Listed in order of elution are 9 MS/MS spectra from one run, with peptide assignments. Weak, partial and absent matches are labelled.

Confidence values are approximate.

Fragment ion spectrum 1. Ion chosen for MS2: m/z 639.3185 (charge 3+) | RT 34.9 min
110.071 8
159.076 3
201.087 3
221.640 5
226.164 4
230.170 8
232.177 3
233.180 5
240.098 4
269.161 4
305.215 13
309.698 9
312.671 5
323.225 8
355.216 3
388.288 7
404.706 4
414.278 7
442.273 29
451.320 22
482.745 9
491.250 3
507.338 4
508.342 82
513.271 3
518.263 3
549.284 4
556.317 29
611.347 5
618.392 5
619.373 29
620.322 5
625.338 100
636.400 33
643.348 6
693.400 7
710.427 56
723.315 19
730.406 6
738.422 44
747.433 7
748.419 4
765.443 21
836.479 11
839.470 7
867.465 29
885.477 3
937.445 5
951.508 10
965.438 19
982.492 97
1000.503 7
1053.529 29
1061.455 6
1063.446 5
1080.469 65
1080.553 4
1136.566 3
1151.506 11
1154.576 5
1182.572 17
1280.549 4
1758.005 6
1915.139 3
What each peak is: 451.320 [y1]; 226.164 [y1²⁺]; 508.342 [y2]; 636.400 [y3]; 765.443 [y4]; 836.479 [y5]; 951.508 [y6]; 1080.553 [y7]; 442.273 [b1]; 221.640 [b1²⁺]; 556.317 [b2]; 723.315 [b3]; 965.438 [b5]; 1080.469 [b6]; 1151.506 [b7]; 1280.549 [b8]; 618.392 [y3-H2O]; 619.373 [y3-NH3]; 747.433 [y4-H2O]; 748.419 [y4-NH3]; 625.338 [b3-H3PO4]; 738.422 [b4-H3PO4]; 867.465 [b5-H3PO4]; 982.492 [b6-H3PO4]; 1063.446 [b6-NH3]; 1053.529 [b7-H3PO4]; 1182.572 [b8-H3PO4]; 414.278 [a1]; 937.445 [a5]; 201.087 [AE internal]; 110.071 [imm(H)]; 305.215 [tag ion]
Best hit: [+304.2071]-HNS[+79.9663]LEDAEQGK[+304.2071]
Assignment confidence: confident, 99%

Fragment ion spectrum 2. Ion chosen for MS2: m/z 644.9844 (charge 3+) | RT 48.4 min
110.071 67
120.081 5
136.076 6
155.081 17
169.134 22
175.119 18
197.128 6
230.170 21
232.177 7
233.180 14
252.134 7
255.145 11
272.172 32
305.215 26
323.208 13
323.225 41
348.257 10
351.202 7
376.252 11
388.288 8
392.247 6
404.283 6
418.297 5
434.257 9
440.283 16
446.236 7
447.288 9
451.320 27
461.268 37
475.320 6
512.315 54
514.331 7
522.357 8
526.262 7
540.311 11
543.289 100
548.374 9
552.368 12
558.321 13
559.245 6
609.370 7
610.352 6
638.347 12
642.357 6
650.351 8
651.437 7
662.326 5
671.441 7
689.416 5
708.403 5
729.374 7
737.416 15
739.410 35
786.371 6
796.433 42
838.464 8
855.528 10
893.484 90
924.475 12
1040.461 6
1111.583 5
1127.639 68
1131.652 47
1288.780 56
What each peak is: 175.119 [y1]; 272.172 [y2]; 446.236 [y4]; 543.289 [y5]; 642.357 [y6]; 739.410 [y7]; 796.433 [y8]; 893.484 [y9]; 392.247 [b1]; 559.245 [b2]; 1040.461 [b7]; 255.145 [y2-NH3]; 526.262 [y5-NH3]; 461.268 [b2-H3PO4]; 558.321 [b3-H3PO4]; 252.134 [PGP internal]; 351.202 [PGPV internal]; 305.215 [tag ion]
Best hit: [+304.2071]-SS[+79.9663]PPATDPGPVPSSPR
Assignment confidence: confident, 98%

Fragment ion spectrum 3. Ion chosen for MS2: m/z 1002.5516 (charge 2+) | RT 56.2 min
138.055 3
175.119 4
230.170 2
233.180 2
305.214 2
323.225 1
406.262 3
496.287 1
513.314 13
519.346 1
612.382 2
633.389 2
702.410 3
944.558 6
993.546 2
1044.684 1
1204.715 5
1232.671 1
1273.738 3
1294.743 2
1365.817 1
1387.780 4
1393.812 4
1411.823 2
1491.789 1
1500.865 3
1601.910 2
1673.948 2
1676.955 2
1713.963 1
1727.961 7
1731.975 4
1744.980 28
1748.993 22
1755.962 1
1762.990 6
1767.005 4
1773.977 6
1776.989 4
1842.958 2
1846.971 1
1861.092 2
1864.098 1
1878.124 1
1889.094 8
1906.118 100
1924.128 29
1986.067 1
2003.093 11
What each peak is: 175.119 [y1]; 513.314 [y4]; 612.382 [y5]; 1044.684 [y6]; 1204.715 [y7]; 406.262 [b1]; 519.346 [b2]; 633.389 [b3]; 1491.789 [b7]; 496.287 [y4-NH3]; 1273.738 [y8-H3PO4]; 1387.780 [y9-H3PO4]; 1500.865 [y10-H3PO4]; 702.410 [b4-H3PO4]; 1294.743 [b6-H3PO4]; 1393.812 [b7-H3PO4]; 993.546 [p-H2O²⁺]; 305.214 [tag ion]
Best hit: [+304.2071]-TLNS[+79.9663]C[+57.0215]K[+304.2071]VPQIR
Assignment confidence: confident, 99%

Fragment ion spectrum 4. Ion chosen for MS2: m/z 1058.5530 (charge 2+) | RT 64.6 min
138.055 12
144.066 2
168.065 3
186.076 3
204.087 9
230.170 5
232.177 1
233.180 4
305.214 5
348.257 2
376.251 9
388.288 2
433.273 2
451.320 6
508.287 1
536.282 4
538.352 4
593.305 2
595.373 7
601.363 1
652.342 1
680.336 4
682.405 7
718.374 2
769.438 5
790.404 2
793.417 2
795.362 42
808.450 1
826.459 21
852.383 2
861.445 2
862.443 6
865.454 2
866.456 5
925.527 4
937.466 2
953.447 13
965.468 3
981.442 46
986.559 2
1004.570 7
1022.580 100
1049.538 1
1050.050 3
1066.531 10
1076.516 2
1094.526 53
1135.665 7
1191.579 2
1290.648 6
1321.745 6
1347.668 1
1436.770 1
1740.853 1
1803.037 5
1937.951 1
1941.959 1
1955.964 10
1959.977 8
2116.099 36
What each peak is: 451.320 [y1]; 538.352 [y2]; 595.373 [y3]; 682.405 [y4]; 769.438 [y5]; 826.459 [y6]; 925.527 [y7]; 1022.580 [y8]; 1135.665 [y9]; 1321.745 [y10]; 1436.770 [y11]; 1740.853 [y14]; 376.251 [b1]; 536.282 [b2]; 593.305 [b3]; 680.336 [b4]; 795.362 [b5]; 981.442 [b6]; 1094.526 [b7]; 1191.579 [b8]; 1290.648 [b9]; 1347.668 [b10]; 808.450 [y6-H2O]; 1004.570 [y8-H2O]; 1076.516 [b7-H2O]; 348.257 [a1]; 508.287 [a2]; 652.342 [a4]; 953.447 [a6]; 1066.531 [a7]; 2116.099 [p]; 305.214 [tag ion]
Best hit: [+304.2071]-AC[+57.0215]GSDWIPVGSSGSK[+304.2071]
Assignment confidence: confident, 99%

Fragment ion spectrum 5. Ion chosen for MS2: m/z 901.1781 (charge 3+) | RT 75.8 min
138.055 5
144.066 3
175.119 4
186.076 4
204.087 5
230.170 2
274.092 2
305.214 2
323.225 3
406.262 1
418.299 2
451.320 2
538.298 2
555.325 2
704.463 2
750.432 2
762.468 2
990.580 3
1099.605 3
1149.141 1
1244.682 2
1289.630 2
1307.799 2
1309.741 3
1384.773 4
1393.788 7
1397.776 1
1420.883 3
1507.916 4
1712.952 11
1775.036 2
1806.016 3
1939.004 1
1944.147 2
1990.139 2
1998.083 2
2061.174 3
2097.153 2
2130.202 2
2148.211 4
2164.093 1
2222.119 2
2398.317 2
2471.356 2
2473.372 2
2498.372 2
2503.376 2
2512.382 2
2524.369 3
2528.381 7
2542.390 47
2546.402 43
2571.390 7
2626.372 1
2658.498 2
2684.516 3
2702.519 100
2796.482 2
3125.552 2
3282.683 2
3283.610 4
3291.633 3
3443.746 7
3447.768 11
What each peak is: 175.119 [y1]; 555.325 [y5]; 406.262 [b1]; 762.468 [b5]; 990.580 [b7]; 1309.741 [b9]; 538.298 [y5-NH3]; 305.214 [tag ion]
Best hit: [+304.2071]-TVTVGVEYRPVVAELAASPPSVR
Assignment confidence: leaning, 75%

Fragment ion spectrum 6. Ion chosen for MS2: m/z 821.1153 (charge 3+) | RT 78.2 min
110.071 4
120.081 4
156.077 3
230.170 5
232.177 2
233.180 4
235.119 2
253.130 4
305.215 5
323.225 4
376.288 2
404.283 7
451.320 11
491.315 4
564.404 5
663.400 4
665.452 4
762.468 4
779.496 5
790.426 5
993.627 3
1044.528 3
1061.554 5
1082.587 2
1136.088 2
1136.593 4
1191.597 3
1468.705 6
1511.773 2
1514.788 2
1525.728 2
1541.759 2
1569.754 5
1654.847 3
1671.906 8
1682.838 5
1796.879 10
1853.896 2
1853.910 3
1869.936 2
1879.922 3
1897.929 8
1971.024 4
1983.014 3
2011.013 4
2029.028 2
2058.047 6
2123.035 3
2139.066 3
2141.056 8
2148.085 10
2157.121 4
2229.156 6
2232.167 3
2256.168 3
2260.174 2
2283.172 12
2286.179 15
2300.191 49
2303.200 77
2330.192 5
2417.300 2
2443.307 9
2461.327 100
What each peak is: 451.320 [y1]; 564.404 [y2]; 665.452 [y3]; 779.496 [y4]; 993.627 [y6]; 1671.906 [y11]; 1971.024 [y14]; 2058.047 [y15]; 404.283 [b1]; 491.315 [b2]; 790.426 [b5]; 1061.554 [b7]; 1468.705 [b10]; 1569.754 [b11]; 1682.838 [b12]; 1796.879 [b13]; 1897.929 [b14]; 2011.013 [b15]; 762.468 [y4-NH3]; 1044.528 [b7-NH3]; 1191.597 [b8-NH3]; 1879.922 [b14-H2O]; 376.288 [a1]; 1541.759 [a11]; 1654.847 [a12]; 1869.936 [a14]; 1983.014 [a15]; 2461.327 [p]; 120.081 [imm(F)]; 305.215 [tag ion]
Best hit: [+304.2071]-VSPSDRDFMETLNTLK[+304.2071]
Assignment confidence: confident, 99%

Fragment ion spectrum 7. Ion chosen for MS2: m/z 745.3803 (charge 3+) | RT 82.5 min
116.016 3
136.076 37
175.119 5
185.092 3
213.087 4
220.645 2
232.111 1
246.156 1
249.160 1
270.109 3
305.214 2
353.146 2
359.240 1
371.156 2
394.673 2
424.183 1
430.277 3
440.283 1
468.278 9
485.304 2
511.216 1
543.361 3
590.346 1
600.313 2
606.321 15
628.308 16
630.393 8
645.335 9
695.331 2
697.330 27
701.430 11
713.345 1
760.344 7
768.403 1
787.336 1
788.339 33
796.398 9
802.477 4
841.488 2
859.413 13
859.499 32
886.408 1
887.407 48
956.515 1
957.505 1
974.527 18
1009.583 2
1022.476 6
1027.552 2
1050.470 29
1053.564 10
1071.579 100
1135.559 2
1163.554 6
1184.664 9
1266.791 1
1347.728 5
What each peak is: 175.119 [y1]; 246.156 [y2]; 359.240 [y3]; 430.277 [y4]; 543.361 [y5]; 630.393 [y6]; 701.430 [y7]; 802.477 [y8]; 859.499 [y9]; 974.527 [y10]; 1071.579 [y11]; 1184.664 [y12]; 1347.728 [y13]; 468.278 [b1]; 628.308 [b2]; 788.339 [b3]; 887.407 [b4]; 1050.470 [b5]; 1163.554 [b6]; 841.488 [y9-H2O]; 956.515 [y10-H2O]; 957.505 [y10-NH3]; 1053.564 [y11-H2O]; 440.283 [a1]; 600.313 [a2]; 760.344 [a3]; 859.413 [a4]; 1022.476 [a5]; 1135.559 [a6]; 185.092 [PD-CO internal]; 213.087 [PD internal]; 270.109 [PDG internal]; 371.156 [PDGT internal]; 136.076 [imm(Y)]; 305.214 [tag ion]
Best hit: [+304.2071]-YC[+57.0215]C[+57.0215]VYLPDGTASLALAR
Assignment confidence: confident, 99%

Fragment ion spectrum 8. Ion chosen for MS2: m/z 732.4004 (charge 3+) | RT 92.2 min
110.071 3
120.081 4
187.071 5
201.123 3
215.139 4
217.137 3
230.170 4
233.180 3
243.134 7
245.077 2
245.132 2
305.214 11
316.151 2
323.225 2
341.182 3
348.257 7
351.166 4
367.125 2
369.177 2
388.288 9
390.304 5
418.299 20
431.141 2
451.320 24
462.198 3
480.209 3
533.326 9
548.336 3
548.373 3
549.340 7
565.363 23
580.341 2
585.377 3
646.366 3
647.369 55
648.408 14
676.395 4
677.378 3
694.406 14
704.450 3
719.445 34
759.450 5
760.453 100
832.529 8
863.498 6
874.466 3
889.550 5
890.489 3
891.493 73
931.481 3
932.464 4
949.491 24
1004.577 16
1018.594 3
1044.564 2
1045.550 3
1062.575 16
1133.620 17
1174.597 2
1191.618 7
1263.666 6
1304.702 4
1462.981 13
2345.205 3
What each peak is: 451.320 [y1]; 565.363 [y2]; 694.406 [y3]; 949.491 [y6]; 1062.575 [y7]; 1191.618 [y8]; 1304.702 [y9]; 418.299 [b1]; 533.326 [b2]; 647.369 [b3]; 760.453 [b4]; 891.493 [b5]; 1004.577 [b6]; 1133.620 [b7]; 548.336 [y2-NH3]; 676.395 [y3-H2O]; 677.378 [y3-NH3]; 931.481 [y6-H2O]; 932.464 [y6-NH3]; 1044.564 [y7-H2O]; 1045.550 [y7-NH3]; 1174.597 [y8-NH3]; 874.466 [b5-NH3]; 390.304 [a1]; 863.498 [a5]; 215.139 [LE-CO internal]; 217.137 [LM-CO internal]; 243.134 [LE internal]; 245.132 [LM internal]; 369.177 [LDGT[-18.0106] internal]; 305.214 [tag ion]
Best hit: [+304.2071]-LDNLMLELDGT[-18.0106]ENK[+304.2071]
Assignment confidence: tentative, 45%
Also possible: [+304.2071]-LDNLMLELD[-18.0106]GTENK[+304.2071] (tentative, 40%)
The fragments leave the site open.

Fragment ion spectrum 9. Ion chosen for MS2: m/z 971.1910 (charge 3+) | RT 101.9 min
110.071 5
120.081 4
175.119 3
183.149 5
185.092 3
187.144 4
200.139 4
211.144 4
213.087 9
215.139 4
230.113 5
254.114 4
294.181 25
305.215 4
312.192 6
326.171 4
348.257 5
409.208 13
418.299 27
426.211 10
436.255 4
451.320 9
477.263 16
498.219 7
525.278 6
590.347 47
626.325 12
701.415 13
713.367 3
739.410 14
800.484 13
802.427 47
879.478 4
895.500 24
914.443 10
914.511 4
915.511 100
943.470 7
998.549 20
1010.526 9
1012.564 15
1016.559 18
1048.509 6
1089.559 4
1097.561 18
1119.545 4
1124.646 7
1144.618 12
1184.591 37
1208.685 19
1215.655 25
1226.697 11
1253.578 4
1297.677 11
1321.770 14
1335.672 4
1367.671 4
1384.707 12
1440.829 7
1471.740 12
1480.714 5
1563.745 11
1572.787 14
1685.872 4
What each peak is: 175.119 [y1]; 426.211 [y4]; 525.278 [y5]; 626.325 [y6]; 739.410 [y7]; 895.500 [y9]; 1010.526 [y10]; 1097.561 [y11]; 1184.591 [y12]; 1297.677 [y13]; 1384.707 [y14]; 1471.740 [y15]; 1572.787 [y16]; 1685.872 [y17]; 418.299 [b1]; 701.415 [b4]; 800.484 [b5]; 915.511 [b6]; 1012.564 [b7]; 1226.697 [b9]; 1440.829 [b11]; 1367.671 [y14-NH3]; 1208.685 [b9-H2O]; 1321.770 [b10-H2O]; 183.149 [PL-CO internal]; 185.092 [DP-CO internal]; 187.144 [LT-CO internal]; 211.144 [PL internal]; 213.087 [DP internal]; 215.139 [LT internal]; 254.114 [VN[-17.0265]G internal]; 294.181 [PLT-H2O internal]; 312.192 [PLT internal]; 326.171 [DPL internal]; 498.219 [PADVD internal]; 305.215 [tag ion]
Best hit: [+304.2071]-IPADVDPLTITSSLSSDGVLTVN[-17.0265]GPR
Assignment confidence: leaning, 70%

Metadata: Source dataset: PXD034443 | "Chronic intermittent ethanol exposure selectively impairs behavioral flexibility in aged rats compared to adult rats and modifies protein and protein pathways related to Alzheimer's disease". The material is from Rattus norvegicus. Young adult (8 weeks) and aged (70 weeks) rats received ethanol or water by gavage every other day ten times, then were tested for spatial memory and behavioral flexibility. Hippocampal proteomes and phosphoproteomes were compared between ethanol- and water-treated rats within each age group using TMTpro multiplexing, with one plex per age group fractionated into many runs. The sample: material: hippocampus; time: aged (70 weeks old at start); tmt mix: ethanol gavage and water gavage rats; fraction: 6. Digested with trypsin. The spectra were recorded on Q Exactive HF.